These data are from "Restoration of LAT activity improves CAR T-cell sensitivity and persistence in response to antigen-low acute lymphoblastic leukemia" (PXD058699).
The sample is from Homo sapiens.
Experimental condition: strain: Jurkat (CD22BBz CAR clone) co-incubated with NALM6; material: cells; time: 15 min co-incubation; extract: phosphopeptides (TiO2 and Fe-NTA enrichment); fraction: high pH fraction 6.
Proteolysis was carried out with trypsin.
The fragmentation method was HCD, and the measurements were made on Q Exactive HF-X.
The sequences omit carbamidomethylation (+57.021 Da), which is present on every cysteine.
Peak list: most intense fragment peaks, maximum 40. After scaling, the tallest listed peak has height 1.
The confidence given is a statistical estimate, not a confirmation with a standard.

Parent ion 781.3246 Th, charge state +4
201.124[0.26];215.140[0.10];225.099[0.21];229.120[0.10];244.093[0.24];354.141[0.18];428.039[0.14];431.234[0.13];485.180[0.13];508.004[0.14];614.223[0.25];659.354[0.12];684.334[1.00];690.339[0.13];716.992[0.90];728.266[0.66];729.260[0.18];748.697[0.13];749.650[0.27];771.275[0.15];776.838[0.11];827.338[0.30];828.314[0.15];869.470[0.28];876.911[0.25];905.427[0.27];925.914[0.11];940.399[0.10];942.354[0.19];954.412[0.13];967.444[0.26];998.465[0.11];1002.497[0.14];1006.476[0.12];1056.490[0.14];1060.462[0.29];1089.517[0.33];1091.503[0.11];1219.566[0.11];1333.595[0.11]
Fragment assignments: 225.099 b2, 244.093 int GEG, 354.141 b3, 485.180 b4, 614.223 b5, 728.266 b6, 827.338 b7, 869.470 y8-H3PO4, 876.911 y16-H3PO4^2, 905.427 y17-H3PO4^2, 925.914 y16^2, 942.354 b8, 954.412 y17^2, 967.444 y8, 998.465 y19-H3PO4^2
First choice: SHEMENVDSGEGPANEDEDIGDDS[Phospho]MK[Label:2H(4)]VK[Label:2H(4)] - very likely, 90%
PTMs: phosphorylation on S24, a SILAC label on K26 and a SILAC label on K28; Chemical formula: C120H181[2H]8N34O57PS2; Mass error: +2.4 ppm; Matched intensity: 39%; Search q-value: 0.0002; Source protein: Zinc finger protein Aiolos (IKZF3, Q9UKT9); Position in protein: 34-61; Species: Homo sapiens; Order not shown by the fragments: S1-H2, S9-E11, P13-I20, G21-K28